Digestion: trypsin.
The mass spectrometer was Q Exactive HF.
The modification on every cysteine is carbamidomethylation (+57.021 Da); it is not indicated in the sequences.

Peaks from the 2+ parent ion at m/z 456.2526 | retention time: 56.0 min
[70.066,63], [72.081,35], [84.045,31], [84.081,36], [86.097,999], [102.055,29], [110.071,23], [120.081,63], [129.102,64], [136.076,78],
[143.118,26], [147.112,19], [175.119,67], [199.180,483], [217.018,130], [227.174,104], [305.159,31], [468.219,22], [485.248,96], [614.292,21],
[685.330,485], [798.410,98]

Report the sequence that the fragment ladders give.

Precursor: m/z 456.2526; charge: 2+; neutral mass: 910.491 Da.

y series, reading in from the C-terminus, initial value water plus a proton (19.018):
y1 175.119: +156.101 = R
y3 485.248: +310.129 = perhaps F + Y (order unknown)
y4 614.292: +129.044 = E
y5 685.330: +71.038 = A
y6 798.410: +113.080 = L/I
Gap from the last y ion to MH+: 113.09 = L/I

What the steps support is LLAE[310.129 Da]R; they leave the rest open. L is written for L/I.

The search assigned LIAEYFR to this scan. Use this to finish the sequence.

310.129 Da is YF, whose residues add up to 310.132.
The whole peptide comes to 910.491 Da, against 910.491 measured.

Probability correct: 0.99
Ions assigned:
86.097 → immonium L/I
685.330 → y5
199.180 → a2
227.174 → b2
798.410 → y6
485.248 → y3
136.076 → immonium Y
175.119 → y1
120.081 → immonium F
305.159 → y2-NH3
84.045 → immonium E-H2O
102.055 → immonium E
468.219 → y3-NH3
614.292 → y4